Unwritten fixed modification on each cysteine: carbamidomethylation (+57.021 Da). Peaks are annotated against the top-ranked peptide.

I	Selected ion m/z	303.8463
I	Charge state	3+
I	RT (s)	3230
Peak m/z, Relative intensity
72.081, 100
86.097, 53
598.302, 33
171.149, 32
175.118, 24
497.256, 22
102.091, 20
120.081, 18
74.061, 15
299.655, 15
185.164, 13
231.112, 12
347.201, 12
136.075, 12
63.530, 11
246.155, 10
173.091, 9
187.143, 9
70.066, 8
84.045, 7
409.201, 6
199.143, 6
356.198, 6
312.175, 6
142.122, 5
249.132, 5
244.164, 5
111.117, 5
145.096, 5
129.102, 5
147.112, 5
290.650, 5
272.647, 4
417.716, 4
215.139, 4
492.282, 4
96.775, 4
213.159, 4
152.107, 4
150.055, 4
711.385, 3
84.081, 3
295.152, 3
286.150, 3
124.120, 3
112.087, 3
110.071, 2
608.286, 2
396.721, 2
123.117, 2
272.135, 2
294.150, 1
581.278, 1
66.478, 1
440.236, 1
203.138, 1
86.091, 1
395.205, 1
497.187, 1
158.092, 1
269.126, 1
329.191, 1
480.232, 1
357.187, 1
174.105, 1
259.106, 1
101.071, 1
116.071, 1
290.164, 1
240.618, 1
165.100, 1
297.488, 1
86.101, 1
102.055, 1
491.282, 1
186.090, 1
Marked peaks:
- 175.118: y1 +R
- 312.175: y2 +H
- 440.236: y3 +Q
- 497.256: y4 +G
- 249.132: y4 2+
- 598.302: y5 +T
- 299.655: y5 2+
- 711.385: y6 +L
- 356.198: y6 2+
- 199.143: b2 +VV
- 158.092: y1-NH3
- 295.152: y2-NH3
- 480.232: y4-NH3
- 240.618: y4-NH3 2+
- 581.278: y5-NH3
- 290.650: y5-H2O 2+
- 396.721: y7-H2O 2+
- 171.149: a2
- 185.164: VL-CO internal
- 187.143: LT-CO internal
- 213.159: VL internal
- 215.139: LT internal
- 72.081: imm V
- 74.061: imm T
- 84.045: imm Q-NH3
- 86.097: imm L/I
- 101.071: imm Q
- 110.071: imm H
- 112.087: imm R-NH3
Peptide candidates:
1. VVLTGQHR: 0.99
Matched intensity: 64% | Backbone bonds with an ion: 6 of 7 | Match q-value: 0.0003 | Neutral mass: 908.517 Da | Order taken from the database: none

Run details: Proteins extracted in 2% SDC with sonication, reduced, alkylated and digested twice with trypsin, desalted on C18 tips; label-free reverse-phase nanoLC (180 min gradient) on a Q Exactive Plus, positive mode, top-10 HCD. Recorded for this sample: organism: Synechococcus; treatment: cyanophage infection. The protein sample was treated with trypsin for digestion. Fragmentation method: HCD.